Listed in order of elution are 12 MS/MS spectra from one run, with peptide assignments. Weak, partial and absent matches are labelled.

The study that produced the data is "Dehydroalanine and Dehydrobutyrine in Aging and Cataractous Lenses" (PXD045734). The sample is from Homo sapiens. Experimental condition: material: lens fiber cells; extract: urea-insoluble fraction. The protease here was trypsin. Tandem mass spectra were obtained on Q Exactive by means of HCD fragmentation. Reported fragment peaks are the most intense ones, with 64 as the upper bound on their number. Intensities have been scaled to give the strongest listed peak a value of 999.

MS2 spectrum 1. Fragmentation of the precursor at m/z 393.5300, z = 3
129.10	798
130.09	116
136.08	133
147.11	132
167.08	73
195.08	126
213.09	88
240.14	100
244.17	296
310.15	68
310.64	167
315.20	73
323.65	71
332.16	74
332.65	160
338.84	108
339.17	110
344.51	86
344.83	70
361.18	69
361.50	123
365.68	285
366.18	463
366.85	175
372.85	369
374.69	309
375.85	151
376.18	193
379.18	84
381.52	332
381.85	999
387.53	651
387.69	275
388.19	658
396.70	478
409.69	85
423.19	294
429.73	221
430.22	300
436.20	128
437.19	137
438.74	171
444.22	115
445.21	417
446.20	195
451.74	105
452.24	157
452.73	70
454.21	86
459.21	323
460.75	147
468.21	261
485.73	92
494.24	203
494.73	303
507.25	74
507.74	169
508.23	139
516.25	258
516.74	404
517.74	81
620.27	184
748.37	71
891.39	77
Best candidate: unidentified
Measured neutral mass: 1177.568 Da

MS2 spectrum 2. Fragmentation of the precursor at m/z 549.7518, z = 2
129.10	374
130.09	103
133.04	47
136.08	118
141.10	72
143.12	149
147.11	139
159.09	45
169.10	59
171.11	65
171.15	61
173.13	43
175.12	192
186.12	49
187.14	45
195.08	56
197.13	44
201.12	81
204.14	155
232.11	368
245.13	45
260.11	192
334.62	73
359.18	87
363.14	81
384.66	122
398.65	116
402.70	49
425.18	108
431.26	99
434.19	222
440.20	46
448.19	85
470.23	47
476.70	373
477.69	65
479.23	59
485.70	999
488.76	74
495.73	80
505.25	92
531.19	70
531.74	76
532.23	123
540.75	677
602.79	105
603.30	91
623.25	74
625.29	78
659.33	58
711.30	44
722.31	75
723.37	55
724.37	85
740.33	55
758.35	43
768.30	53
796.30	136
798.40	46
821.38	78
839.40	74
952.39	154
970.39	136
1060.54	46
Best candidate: C(cam)VVVGDGAVGK with a calcium ion in place of two protons (+37.947 Da); the site is not settled - 90%
Measured neutral mass: 1097.489 Da
Fragment assignments: 129.10 y1-H2O; 130.09 y1-NH3; 133.04 a1; 147.11 y1; 186.12 y2-H2O; 204.14 y2; 232.11 a2; 260.11 b2; 359.18 b3; 431.26 y5; 540.75 p-H2O++; 623.25 y7-H2O; 722.31 y8-H2O; 740.33 y8; 768.30 a8; 796.30 b8; 821.38 y9-H2O; 839.40 y9; 952.39 b10

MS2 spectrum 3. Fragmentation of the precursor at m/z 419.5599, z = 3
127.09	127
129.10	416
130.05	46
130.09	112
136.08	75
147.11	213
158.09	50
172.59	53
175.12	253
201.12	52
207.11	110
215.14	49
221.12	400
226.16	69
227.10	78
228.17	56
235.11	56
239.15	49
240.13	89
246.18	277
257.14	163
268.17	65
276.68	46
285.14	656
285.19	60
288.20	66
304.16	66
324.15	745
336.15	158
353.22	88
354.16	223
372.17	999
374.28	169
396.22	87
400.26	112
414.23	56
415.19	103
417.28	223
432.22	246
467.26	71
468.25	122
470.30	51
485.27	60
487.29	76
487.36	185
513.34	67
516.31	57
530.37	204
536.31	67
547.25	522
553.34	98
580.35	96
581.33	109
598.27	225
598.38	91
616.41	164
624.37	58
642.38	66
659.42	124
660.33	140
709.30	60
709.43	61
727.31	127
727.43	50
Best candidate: HFSPEELK(carb)VK - 90%
Molecular formula: C57H89N15O17
Measured neutral mass: 1255.658 Da
Fragment assignments: 129.10 y1-H2O; 130.09 y1-NH3; 147.11 y1; 228.17 y2-H2O; 235.11 b4++; 246.18 y2; 257.14 a2; 285.14 b2; 354.16 b3-H2O; 372.17 b3; 396.22 int. ELK(carb)-H2O; 400.26 y3-NH3; 414.23 int. ELK(carb); 417.28 y3; 513.34 y4-NH3; 530.37 y4; 598.27 b5; 642.38 y5-NH3; 659.42 y5; 709.30 b6-H2O; 727.31 b6

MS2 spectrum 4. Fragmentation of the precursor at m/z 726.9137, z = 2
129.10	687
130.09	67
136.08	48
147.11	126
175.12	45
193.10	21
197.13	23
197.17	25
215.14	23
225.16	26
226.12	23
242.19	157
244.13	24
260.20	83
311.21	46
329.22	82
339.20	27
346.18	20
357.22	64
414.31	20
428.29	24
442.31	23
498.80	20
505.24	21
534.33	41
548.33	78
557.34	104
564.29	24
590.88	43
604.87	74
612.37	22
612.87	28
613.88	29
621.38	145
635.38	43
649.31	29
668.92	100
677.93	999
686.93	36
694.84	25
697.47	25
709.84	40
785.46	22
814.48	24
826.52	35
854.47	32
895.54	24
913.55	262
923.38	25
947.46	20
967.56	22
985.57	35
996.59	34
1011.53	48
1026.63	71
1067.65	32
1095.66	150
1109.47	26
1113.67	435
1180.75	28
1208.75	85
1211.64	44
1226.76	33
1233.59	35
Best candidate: LKSISERLS(ph)VLK - 98%
Molecular formula: C61H114N17O21P
Measured neutral mass: 1451.813 Da
Fragment assignments: 129.10 y1-H2O; 130.09 y1-NH3; 147.11 y1; 225.16 b2-NH3; 242.19 b2; 260.20 y2; 311.21 b3-H2O; 329.22 b3; 414.31 a4; 428.29 y4-H3PO4; 442.31 b4; 498.80 b9-H3PO4++; 548.33 b10-H3PO4++; 557.34 y10-H3PO4++; 604.87 b11-H3PO4++; 621.38 y11-H3PO4++; 677.93 p-H3PO4++; 697.47 y6-H3PO4; 814.48 b7; 826.52 y7-H3PO4; 913.55 y8-H3PO4; 996.59 b9-H3PO4; 1011.53 y8; 1026.63 y9-H3PO4; 1095.66 b10-H3PO4; 1113.67 y10-H3PO4; 1208.75 b11-H3PO4; 1211.64 y10

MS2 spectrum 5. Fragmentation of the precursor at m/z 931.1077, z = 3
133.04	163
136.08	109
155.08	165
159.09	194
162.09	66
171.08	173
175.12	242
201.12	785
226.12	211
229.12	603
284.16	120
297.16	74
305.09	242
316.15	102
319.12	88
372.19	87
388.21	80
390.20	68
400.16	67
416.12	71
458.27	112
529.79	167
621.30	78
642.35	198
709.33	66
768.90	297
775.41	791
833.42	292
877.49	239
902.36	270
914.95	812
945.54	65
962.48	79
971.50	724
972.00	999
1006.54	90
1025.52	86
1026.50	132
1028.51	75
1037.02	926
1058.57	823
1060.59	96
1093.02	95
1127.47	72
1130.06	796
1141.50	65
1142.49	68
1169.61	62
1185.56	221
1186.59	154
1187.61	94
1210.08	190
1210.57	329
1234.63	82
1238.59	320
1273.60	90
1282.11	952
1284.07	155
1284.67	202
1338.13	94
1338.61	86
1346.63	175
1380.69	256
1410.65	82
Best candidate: VESGC(cam)WMLYERPNYQ(deam)GQQYLLR - 95%
Molecular formula: C124H183N33O37S2
Measured neutral mass: 2790.301 Da
Fragment assignments: 133.04 imm. C(cam); 136.08 imm. Y; 159.09 imm. W; 175.12 y1; 201.12 a2; 229.12 b2; 305.09 int. SGC(cam); 316.15 b3; 768.90 y12++; 833.42 y13++; 877.49 y7; 914.95 y14++; 962.48 y15-H2O++; 971.50 y15++; 972.00 y15++ isotope; 1006.54 y8; 1028.51 y16-NH3++; 1037.02 y16++; 1130.06 y17++; 1169.61 y9; 1210.08 y18++; 1210.57 y18++ isotope; 1238.59 y19++; 1282.11 y20++; 1346.63 y21++; 1380.69 y11

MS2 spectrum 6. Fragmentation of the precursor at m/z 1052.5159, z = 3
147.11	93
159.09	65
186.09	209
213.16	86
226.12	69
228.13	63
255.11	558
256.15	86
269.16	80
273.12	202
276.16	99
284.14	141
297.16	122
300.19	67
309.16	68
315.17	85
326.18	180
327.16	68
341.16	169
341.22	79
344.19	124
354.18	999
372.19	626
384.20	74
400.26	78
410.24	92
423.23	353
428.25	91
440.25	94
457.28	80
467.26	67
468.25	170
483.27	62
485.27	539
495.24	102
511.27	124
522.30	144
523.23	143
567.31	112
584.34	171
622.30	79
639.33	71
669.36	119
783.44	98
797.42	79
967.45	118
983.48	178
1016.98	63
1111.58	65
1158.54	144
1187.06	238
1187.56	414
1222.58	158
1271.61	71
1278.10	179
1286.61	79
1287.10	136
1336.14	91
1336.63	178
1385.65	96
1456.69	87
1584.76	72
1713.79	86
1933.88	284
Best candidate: (cam)-AGSVLVQAGPWVGYEQANC(cam)KGEQFVFEK - 70%
Measured neutral mass: 3154.526 Da
Fragment assignments: 147.11 y1; 159.09 imm. W; 186.09 b2; 213.16 int. VL; 226.12 int. AGP; 228.13 int. VQ; 255.11 b3-H2O; 256.15 int. PW-CO; 273.12 b3; 276.16 y2; 284.14 int. PW; 297.16 int. KGE-H2O; 300.19 int. SVL; 315.17 int. KGE; 326.18 y5-H2O++; 341.16 int. GPW; 341.22 int. LVQ; 344.19 a4; 354.18 b4-H2O; 372.19 b4; 423.23 y3; 457.28 a5; 467.26 b5-H2O; 485.27 b5; 522.30 y4; 584.34 b6; 669.36 y5; 783.44 b8; 797.42 y6; 967.45 y16++; 983.48 y8; 1016.98 y17++; 1111.58 y9; 1158.54 y19++; 1187.06 y20++; 1187.56 y20++ isotope; 1222.58 y21++; 1271.61 y10; 1278.10 y22-NH3++; 1286.61 y22++; 1287.10 y22++ isotope; 1336.14 y23++; 1336.63 y23++ isotope; 1385.65 y11; 1456.69 y12; 1584.76 y13; 1713.79 y14; 1933.88 y16

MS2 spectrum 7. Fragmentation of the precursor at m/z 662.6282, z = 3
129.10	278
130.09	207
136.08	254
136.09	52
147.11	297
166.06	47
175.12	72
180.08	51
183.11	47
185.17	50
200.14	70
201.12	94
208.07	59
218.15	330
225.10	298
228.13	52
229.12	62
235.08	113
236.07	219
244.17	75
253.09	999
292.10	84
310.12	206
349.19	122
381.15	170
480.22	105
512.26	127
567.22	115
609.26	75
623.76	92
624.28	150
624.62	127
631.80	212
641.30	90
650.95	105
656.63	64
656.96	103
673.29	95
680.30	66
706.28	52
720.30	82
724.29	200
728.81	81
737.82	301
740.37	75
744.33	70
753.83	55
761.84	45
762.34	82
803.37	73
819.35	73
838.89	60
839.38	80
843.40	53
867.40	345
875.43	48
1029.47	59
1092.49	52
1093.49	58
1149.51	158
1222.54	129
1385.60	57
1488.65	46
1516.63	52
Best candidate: unidentified
Measured neutral mass: 1984.863 Da

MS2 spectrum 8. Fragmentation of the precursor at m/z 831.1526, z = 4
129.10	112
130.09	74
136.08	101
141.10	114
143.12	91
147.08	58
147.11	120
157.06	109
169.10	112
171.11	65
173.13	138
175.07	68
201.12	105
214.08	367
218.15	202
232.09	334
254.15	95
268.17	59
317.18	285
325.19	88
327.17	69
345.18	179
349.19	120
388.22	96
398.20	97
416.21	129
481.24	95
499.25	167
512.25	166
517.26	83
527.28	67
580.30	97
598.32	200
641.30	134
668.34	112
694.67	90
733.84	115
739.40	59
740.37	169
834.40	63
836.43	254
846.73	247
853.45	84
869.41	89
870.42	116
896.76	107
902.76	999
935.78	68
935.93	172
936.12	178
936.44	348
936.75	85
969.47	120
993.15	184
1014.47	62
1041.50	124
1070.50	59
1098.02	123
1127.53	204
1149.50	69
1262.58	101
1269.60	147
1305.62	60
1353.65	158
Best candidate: SSGLATVPAPGLERDHGAVEDLGGC(cam)LVEYMAK, carrying a sodium ion in place of a proton (+21.982 Da) at an undetermined site - 90%
Measured neutral mass: 3320.581 Da
Fragment assignments: 129.10 y1-H2O; 130.09 y1-NH3; 136.08 imm. Y; 141.10 int. PA-CO; 143.12 int. GL-CO; 147.08 a2; 147.11 y1; 157.06 b2-H2O; 169.10 int. PA; 171.11 int. GL; 175.07 b2; 201.12 y2-NH3; 214.08 b3-H2O; 218.15 y2; 232.09 b3; 268.17 int. VPA; 317.18 a4; 327.17 b4-H2O; 345.18 b4; 349.19 y3; 388.22 a5; 398.20 b5-H2O; 416.21 b5; 499.25 b6-H2O; 512.25 y4; 517.26 b6; 598.32 b7-H2O; 641.30 y5; 668.34 int. PGLERD; 694.67 b21+++; 740.37 y6; 836.43 y7-NH3; 846.73 y23+++; 853.45 y7; 870.42 y24+++; 902.76 y25+++; 935.78 y26+++; 935.93 y17++; 936.12 y26+++ isotope; 936.44 y17++ isotope; 969.47 y27+++; 993.15 y28+++; 1041.50 b21++; 1070.50 y9; 1127.53 y10; 1269.60 y23++; 1353.65 y25++

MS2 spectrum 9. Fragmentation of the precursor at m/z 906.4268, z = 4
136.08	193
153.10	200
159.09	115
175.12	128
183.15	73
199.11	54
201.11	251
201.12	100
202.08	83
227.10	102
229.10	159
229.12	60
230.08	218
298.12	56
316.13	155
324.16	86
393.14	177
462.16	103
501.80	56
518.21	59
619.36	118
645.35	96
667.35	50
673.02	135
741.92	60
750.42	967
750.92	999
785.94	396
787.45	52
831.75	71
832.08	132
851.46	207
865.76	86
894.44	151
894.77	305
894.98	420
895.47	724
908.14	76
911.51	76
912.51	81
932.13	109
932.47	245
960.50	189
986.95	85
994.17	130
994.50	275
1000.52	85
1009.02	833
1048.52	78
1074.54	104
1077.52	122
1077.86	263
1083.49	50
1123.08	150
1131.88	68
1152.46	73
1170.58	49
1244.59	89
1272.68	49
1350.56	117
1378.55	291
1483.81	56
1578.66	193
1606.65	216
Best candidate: NDYSYWLSTPEPMPMSMAPITGENIRPFISR with a sodium ion in place of a proton (+21.982 Da); the site is not settled - 90%
Measured neutral mass: 3621.678 Da
Fragment assignments: 136.08 imm. Y; 159.09 imm. W; 175.12 y1; 199.11 int. TP; 201.11 int. PM-CO; 201.12 int. LS; 202.08 a2; 229.10 int. PM; 230.08 b2; 298.12 int. PMS-H2O; 316.13 int. PMS; 393.14 b3; 462.16 b4-H2O; 501.80 y8++; 518.21 int. PMSMA; 619.36 y5; 645.35 y11++; 673.02 y18+++; 741.92 y13-NH3++; 750.42 y13++; 750.92 y13++ isotope; 785.94 y14++; 831.75 y22+++; 832.08 y22+++ isotope; 851.46 y15++; 894.44 y24+++; 894.77 y24+++ isotope; 894.98 y16++; 895.47 y16++ isotope; 932.13 y25+++; 932.47 y25+++ isotope; 960.50 y17++; 1000.52 y18-NH3++; 1009.02 y18++; 1048.52 y27+++; 1074.54 y19++; 1077.52 y28+++; 1077.86 y28+++ isotope; 1123.08 y20++; 1131.88 y29+++; 1272.68 y11-NH3; 1350.56 a11; 1378.55 b11; 1578.66 a13; 1606.65 b13

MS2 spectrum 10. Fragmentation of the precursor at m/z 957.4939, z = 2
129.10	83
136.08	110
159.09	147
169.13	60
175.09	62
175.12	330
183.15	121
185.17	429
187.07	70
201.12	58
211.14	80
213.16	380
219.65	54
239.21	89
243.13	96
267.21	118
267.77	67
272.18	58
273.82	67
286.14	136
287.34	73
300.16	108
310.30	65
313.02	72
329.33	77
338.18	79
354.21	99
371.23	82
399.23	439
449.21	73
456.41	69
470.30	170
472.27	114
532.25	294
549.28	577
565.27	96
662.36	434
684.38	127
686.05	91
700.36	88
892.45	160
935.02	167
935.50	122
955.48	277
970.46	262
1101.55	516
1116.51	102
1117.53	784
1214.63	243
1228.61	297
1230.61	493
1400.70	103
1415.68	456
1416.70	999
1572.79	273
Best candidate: none found
Measured neutral mass: 1912.973 Da

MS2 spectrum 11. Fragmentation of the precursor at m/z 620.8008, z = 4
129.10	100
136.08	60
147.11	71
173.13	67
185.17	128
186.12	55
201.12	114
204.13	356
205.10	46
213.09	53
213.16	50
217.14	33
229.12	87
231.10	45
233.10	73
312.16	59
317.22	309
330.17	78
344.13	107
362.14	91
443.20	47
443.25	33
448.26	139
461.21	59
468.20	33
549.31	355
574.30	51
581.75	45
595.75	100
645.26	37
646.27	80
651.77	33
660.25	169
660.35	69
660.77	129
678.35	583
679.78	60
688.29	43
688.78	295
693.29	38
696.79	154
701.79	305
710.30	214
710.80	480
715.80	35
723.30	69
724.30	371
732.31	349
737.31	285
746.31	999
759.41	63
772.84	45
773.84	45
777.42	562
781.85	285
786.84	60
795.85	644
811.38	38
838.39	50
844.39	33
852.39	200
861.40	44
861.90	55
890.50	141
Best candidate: ISTESIQTYEETAVIVETMIGK with a calcium ion in place of two protons (+37.947 Da); the site is not settled - 40%
Measured neutral mass: 2479.174 Da
Fragment assignments: 129.10 y1-H2O; 136.08 imm. Y; 147.11 y1; 173.13 a2; 186.12 y2-H2O; 201.12 b2; 204.13 y2; 312.16 int. ESI-H2O; 317.22 y3; 330.17 int. ESI; 344.13 int. ETM-H2O; 362.14 int. ETM; 443.25 int. IVET; 448.26 y4; 461.21 int. VETM; 549.31 y5; 678.35 y6; 759.41 y7-H2O; 777.42 y7; 861.40 y15++; 861.90 y15++ isotope; 890.50 y8

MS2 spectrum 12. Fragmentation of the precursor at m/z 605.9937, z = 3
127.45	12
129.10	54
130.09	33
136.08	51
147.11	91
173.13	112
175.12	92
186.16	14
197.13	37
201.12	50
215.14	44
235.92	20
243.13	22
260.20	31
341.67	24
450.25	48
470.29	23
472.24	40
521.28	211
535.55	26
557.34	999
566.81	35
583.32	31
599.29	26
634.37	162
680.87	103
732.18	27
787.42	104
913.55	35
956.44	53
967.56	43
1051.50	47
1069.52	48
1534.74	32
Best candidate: ELNVLDYSLLIAFQR and a sodium ion in place of a proton (+21.982 Da), position not fixed by the fragments - 90%
Measured neutral mass: 1814.959 Da
Fragment assignments: 136.08 imm. Y; 175.12 y1; 215.14 a2; 243.13 b2; 450.25 y3; 521.28 y4; 634.37 y5; 680.87 y11++; 787.42 y13++; 956.44 b8; 1051.50 b9-H2O; 1069.52 b9